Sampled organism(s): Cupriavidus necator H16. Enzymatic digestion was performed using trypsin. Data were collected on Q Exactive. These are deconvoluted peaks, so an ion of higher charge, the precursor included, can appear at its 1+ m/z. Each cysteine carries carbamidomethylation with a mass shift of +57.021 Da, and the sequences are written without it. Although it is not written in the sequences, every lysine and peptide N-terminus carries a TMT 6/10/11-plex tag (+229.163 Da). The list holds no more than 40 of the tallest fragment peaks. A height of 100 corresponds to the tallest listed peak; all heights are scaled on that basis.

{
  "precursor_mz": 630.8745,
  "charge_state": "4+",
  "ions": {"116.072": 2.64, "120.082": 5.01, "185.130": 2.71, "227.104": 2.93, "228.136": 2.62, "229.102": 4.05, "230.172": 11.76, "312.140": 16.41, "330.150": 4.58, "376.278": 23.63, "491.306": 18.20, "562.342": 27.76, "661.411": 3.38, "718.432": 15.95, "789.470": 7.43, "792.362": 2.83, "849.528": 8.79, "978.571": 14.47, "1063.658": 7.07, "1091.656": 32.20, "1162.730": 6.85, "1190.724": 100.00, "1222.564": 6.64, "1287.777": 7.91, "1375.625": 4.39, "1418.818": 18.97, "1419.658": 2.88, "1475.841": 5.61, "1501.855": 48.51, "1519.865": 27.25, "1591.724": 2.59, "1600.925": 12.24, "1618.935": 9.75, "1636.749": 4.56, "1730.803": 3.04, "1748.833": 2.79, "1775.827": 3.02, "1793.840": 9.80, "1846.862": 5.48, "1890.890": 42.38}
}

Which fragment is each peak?
120.082	imm F
185.130	int. LA
228.136	int. AGV
229.102	int. PM
230.172	intact tag
312.140	int. PMT-H2O
330.150	int. PMT
376.278	y(1)
491.306	y(2)
562.342	y(3)
661.411	y(4)
718.432	y(5)
789.470	y(6)
849.528	b(3)
978.571	b(4)
1063.658	a(5)
1091.656	b(5)
1162.730	a(6)
1190.724	b(6)
1287.777	b(7)
1418.818	b(8)
1501.855	b(9)-H2O
1519.865	b(9)
1600.925	b(10)-H2O
1618.935	b(10)

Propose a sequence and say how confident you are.
FKDEIVPMTVLAGVADK
Assignment confidence: confident, 99%

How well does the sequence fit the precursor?
Referenced to the computed m/z of 630.8733, the error is +1.9 ppm.